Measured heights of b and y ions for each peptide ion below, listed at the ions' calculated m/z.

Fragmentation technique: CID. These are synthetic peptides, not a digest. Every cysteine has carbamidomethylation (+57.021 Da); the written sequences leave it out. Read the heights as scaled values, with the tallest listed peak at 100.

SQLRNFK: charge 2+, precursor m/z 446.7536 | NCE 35
147.113(13) y1
216.098(44) b2
243.145(1) b4++
294.181(13) y2
300.167(4) b5++
329.182(6) b3
339.208(6) y5++
373.701(6) b6++
403.238(16) y6++
408.224(17) y3
485.283(13) b4
564.325(30) y4
599.326(33) b5
677.409(94) y5
746.394(100) b6
805.468(1) y6

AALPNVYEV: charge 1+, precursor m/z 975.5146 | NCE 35
353.218(1) b4
410.192(1) y3
467.261(1) b5
509.261(1) y4
566.330(30) b6
623.304(1) y5
720.356(100) y6
729.393(36) b7
833.440(27) y7
858.436(55) b8
904.477(1) y8

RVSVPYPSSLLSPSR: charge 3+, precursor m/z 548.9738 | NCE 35
172.108(1) b3++
175.119(1) y1
223.622(1) y4++
256.177(1) b2
262.151(1) y2
270.169(5) b5++
280.164(1) y5++
336.706(1) y6++
343.209(1) b3
351.700(2) b6++
359.204(23) y3
380.222(2) y7++
400.227(5) b7++
423.738(1) y8++
442.277(8) b4
443.743(6) b8++
446.236(67) y4
472.264(27) y9++
487.259(6) b9++
539.330(4) b5
543.801(1) b10++
559.320(67) y5
600.343(100) b11++
602.322(4) y11++
643.859(19) b12++
672.404(7) y6
692.385(1) b13++
702.393(34) b6
735.901(2) b14++
759.436(3) y7
799.446(1) b7
846.468(2) y8
886.478(2) b8
943.521(3) y9
973.510(4) b9
1086.594(3) b10
1106.584(1) y10
1203.637(1) y11
1389.737(1) y13

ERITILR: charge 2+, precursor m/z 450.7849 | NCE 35
175.119(14) y1
286.151(5) b2
288.203(6) y2
307.187(1) b5++
308.213(1) y5++
363.729(1) b6++
386.264(100) y6++
399.235(1) b3
401.287(6) y3
500.283(2) b4
502.335(15) y4
613.367(10) b5
615.419(22) y5
726.451(22) b6
771.520(1) y6

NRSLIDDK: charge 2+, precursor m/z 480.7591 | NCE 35
147.113(6) y1
236.137(1) b4++
262.140(54) y2
271.151(3) b2
292.679(1) b5++
302.171(1) y5++
345.687(22) y6++
350.193(2) b6++
358.183(2) b3
377.167(6) y3
423.738(2) y7++
471.267(44) b4
490.251(1) y4
584.352(12) b5
603.335(1) y5
690.367(3) y6
699.378(100) b6
814.405(19) b7
846.468(1) y7

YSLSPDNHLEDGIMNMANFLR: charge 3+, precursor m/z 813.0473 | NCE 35
251.103(2) b2
288.203(7) y2
433.221(23) y7++
435.271(23) y3
451.219(11) b4
514.246(5) b9++
548.271(5) b5
549.314(40) y4
555.283(3) y9++
578.767(7) b10++
583.794(10) y10++
620.352(100) y5
636.281(12) b11++
641.308(19) y11++
663.298(5) b6
664.791(10) b12++
705.829(10) y12++
721.333(59) b13++
751.392(75) y6
762.371(10) y13++
777.341(92) b7
786.854(66) b14++
830.900(9) y14++
843.875(25) b15++
865.435(70) y7
887.922(19) y15++
909.395(47) b16++
914.400(7) b8
944.914(16) b17++
993.962(58) y17++
996.475(85) y8
1001.935(17) b18++
1027.484(8) b9
1037.478(52) y18++
1094.020(54) y19++
1156.527(14) b10
1166.581(16) y10
1271.554(8) b11
1281.608(6) y11
1328.575(2) b12
1441.659(10) b13
1572.700(2) b14

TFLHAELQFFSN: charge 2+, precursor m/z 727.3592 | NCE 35
220.093(17) y2
249.123(2) b2
350.177(3) b6++
362.207(5) b3
367.161(27) y3
499.266(6) b4
514.230(48) y4
544.282(15) b9++
570.303(8) b5
603.301(40) y10++
617.816(44) b10++
642.288(28) y5
661.332(65) b11++
699.346(50) b6
755.372(12) y6
812.430(42) b7
884.415(2) y7
940.489(100) b8
955.452(4) y8
1087.557(78) b9
1092.511(4) y9
1205.595(4) y10
1234.625(78) b10
1321.658(12) b11
1352.663(1) y11

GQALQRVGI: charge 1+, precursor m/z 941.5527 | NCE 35
288.192(1) y3
370.208(10) b4
444.293(13) y4
498.267(17) b5
572.352(7) y5
654.368(100) b6
685.436(15) y6
753.437(23) b7
756.473(32) y7
810.458(35) b8
884.531(5) y8

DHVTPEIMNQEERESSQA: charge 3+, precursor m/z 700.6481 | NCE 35
218.114(6) y2
227.108(4) b4++
253.093(7) b2
305.146(6) y3
339.164(2) y6++
340.156(4) b6++
352.162(4) b3
392.178(4) y4
403.686(1) y7++
453.209(9) b4
462.218(8) b8++
468.207(3) y8++
519.240(8) b9++
521.220(6) y5
532.236(4) y9++
550.262(6) b5
583.269(29) b10++
589.258(10) y10++
647.790(76) b11++
677.321(36) y6
711.320(2) y12++
712.312(12) b12++
775.841(4) y13++
790.362(33) b13++
792.389(16) b7
806.364(10) y7
824.368(3) y14++
854.883(64) b14++
898.399(100) b15++
923.429(12) b8
924.426(14) y16++
935.406(11) y8
941.915(26) b16++
1005.945(10) b17++
1037.472(3) b9
1063.465(2) y9
1165.531(2) b10
1177.508(1) y10
1294.573(1) b11
1308.548(1) y11
1421.633(1) y12

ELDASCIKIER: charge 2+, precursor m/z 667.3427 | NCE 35
243.134(1) b2
304.162(4) y2
358.161(1) b3
409.731(3) y6++
417.246(8) y3
429.198(1) b4
453.247(3) y7++
459.223(1) b8++
488.766(30) y8++
515.766(1) b9++
516.230(2) b5
545.341(13) y4
546.279(19) y9++
580.287(1) b10++
602.821(8) y10++
658.425(100) y5
676.261(1) b6
789.345(2) b7
818.455(11) y6
905.487(15) y7
917.440(1) b8
976.524(7) y8
1030.524(2) b9
1091.551(9) y9
1159.566(5) b10
1204.635(1) y10